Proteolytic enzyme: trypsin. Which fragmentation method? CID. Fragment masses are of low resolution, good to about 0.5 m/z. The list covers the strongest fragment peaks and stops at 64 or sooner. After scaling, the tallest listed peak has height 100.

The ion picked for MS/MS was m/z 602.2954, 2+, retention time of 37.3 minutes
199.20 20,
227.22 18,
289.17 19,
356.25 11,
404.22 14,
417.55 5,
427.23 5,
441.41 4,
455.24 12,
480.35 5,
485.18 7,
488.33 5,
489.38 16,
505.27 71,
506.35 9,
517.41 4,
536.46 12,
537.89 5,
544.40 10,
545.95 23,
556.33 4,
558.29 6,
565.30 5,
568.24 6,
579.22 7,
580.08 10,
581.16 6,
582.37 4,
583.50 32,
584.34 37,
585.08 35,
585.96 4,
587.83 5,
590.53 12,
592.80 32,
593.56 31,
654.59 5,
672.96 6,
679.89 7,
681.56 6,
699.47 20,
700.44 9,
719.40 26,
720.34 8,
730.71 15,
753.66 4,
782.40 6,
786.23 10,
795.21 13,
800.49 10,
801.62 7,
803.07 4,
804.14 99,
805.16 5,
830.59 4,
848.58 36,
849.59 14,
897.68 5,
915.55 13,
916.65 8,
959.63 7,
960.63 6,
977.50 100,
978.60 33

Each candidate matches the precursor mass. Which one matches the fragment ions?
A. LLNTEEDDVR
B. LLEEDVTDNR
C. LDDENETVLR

The answer is B, LLEEDVTDNR. Compare the matched b and y ions: 5 for A, 14 for B and 3 for C.

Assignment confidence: 99%
Labelled peaks: 199.20 a2, 227.22 b2, 289.17 y2, 356.25 b3, 404.22 y3, 485.18 b4, 488.33 y4-17, 489.38 y8^2, 505.27 y4, 506.35 y4 isotope, 545.95 y9^2, 592.80 precursor-18^2, 699.47 b6, 700.44 b6 isotope, 719.40 y6, 720.34 y6 isotope, 782.40 b7-18, 800.49 b7, 848.58 y7, 849.59 y7 isotope, 915.55 b8, 916.65 b8 isotope, 977.50 y8, 978.60 y8 isotope